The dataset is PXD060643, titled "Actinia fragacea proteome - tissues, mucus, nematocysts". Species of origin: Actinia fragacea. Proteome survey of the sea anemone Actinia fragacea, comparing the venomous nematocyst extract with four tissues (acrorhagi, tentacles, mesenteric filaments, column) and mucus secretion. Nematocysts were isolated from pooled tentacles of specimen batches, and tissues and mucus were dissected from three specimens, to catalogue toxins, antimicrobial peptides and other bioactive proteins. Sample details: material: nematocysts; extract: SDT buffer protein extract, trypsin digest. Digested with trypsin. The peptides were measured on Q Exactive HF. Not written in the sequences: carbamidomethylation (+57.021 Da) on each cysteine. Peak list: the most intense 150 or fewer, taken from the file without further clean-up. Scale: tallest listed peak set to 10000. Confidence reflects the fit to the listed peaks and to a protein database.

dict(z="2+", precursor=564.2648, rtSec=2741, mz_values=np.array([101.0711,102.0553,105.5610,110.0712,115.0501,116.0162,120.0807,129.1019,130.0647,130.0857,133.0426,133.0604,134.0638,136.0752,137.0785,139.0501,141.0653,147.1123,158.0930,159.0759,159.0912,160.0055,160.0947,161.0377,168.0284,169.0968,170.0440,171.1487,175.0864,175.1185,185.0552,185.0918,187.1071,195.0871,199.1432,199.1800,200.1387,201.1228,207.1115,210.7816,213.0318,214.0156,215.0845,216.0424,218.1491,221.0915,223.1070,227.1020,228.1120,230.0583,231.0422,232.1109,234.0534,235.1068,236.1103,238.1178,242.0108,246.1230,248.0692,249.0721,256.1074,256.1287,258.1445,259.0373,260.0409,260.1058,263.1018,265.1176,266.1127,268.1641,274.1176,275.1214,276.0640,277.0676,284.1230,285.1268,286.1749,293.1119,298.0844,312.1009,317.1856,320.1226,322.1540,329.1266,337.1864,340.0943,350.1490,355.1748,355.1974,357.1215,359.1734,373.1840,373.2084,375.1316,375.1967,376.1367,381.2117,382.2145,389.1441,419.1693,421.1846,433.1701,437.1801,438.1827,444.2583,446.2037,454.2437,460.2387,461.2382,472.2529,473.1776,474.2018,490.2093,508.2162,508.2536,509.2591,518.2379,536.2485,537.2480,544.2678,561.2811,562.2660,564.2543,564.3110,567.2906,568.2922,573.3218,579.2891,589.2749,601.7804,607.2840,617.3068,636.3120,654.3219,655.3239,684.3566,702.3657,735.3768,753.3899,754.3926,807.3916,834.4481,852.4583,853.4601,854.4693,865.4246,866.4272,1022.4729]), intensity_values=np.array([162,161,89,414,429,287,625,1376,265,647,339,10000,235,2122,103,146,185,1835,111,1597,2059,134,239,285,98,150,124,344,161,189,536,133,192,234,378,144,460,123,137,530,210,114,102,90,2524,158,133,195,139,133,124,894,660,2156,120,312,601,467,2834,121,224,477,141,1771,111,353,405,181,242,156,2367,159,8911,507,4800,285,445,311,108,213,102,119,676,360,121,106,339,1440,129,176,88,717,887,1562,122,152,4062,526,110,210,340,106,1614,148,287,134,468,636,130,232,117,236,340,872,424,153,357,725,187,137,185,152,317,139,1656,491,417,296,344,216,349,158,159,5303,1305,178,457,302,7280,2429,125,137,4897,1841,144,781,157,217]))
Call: DCVVSWYAK - secure
Modified residues: only the fixed ones
Molecular formula: C51H74N12O15S
Precursor mass error: +2.9 ppm
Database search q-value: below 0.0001
Protein match: Nascent polypeptide-associated complex subunit alpha, muscle-specific form-like isoform X1 (LOC116289450, A0A6P8H9N4)
Protein positions: 170-178
Order taken from the database: D1-C2
Peak identities: 129.1019 (y1-H2O), 130.0857 (y1-NH3), 133.0426 (Imm-C(cam)), 136.0752 (Imm-Y), 137.0785 (Imm-Y 13C), 147.1123 (y1), 159.0912 (Imm-W), 160.0947 (Imm-W 13C), 169.0968 (int. VS-H2O), 171.1487 (int. VV-CO), 187.1071 (int. VS), 199.1432 (int. VV), 200.1387 (y2-H2O), 201.1228 (y2-NH3), 207.1115 (int. YA-CO), 218.1491 (y2), 232.1109 (int. CV-CO), 235.1068 (int. YA), 236.1103 (int. YA 13C), 246.1230 (int. SW-CO), 248.0692 (a2), 249.0721 (a2 13C), 256.1074 (int. SW-H2O), 260.1058 (int. CV), 268.1641 (int. VVS-H2O), 274.1176 (int. SW), 275.1214 (int. SW 13C), 276.0640 (b2), 277.0676 (b2 13C), 286.1749 (int. VVS), 322.1540 (int. WY-CO), 350.1490 (int. WY), 355.1748 (int. VSW-H2O), 357.1215 (b3-H2O), 359.1734 (int. CVV), 373.1840 (int. VSW), 375.1316 (b3), 376.1367 (b3 13C), 381.2117 (y3), 382.2145 (y3 13C), 419.1693 (int. SWY-H2O), 421.1846 (int. WYA), 437.1801 (int. SWY), 438.1827 (int. SWY 13C), 446.2037 (a4), 472.2529 (int. VVSW), 474.2018 (b4), 508.2162 (int. SWYA), 536.2485 (int. VSWY), 537.2480 (int. VSWY 13C), 567.2906 (y4), 568.2922 (y4 13C), 636.3120 (y5-H2O), 654.3219 (y5), 655.3239 (y5 13C), 735.3768 (y6-H2O), 753.3899 (y6), 754.3926 (y6 13C), 834.4481 (y7-H2O), 852.4583 (y7), 853.4601 (y7 13C), 854.4693 (y7 13C2)